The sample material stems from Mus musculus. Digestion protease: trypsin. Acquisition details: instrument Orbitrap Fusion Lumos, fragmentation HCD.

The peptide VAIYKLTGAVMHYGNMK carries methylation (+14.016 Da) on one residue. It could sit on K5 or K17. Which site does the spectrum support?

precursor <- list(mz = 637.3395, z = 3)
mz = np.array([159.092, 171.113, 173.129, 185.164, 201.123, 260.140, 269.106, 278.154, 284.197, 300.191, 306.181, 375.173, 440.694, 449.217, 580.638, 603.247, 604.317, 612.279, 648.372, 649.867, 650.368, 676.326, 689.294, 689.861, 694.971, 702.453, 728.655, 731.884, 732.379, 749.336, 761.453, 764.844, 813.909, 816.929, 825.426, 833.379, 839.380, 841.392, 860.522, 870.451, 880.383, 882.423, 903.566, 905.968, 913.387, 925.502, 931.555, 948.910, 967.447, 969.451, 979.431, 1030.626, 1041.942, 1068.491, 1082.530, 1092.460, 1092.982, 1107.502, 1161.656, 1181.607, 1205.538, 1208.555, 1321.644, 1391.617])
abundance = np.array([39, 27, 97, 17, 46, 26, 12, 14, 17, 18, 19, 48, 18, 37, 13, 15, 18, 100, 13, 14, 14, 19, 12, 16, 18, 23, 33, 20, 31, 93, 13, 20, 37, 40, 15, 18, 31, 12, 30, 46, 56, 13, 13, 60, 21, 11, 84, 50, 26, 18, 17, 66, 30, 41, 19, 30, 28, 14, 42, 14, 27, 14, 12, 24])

Site: K5. Peptide: VAIYK(+14.02)LTGAVMHYGNMK. Compatible with y5 at 612.279, y6 at 749.336 and b9 at 931.555: K5. Not compatible: K17.

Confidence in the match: 0.90
Fragment matches:
171.113 b2
260.140 y2-18
269.106 int. MH
278.154 y2
284.197 b3
306.181 int. YK(+14.02)
375.173 y6(2+)
440.694 y7(2+)
449.217 y4
580.638 y15(3+)
604.317 y16(3+)
612.279 y5
649.867 b12(2+)
650.368 b12(2+) isotope
702.453 b6
732.379 y13(2+)
749.336 y6
813.909 y14(2+)
816.929 b15(2+)
860.522 b8
870.451 y15(2+)
880.383 y7
903.566 a9
905.968 y16(2+)
931.555 b9
1030.626 b10
1107.502 y10
1208.555 y11
1321.644 y12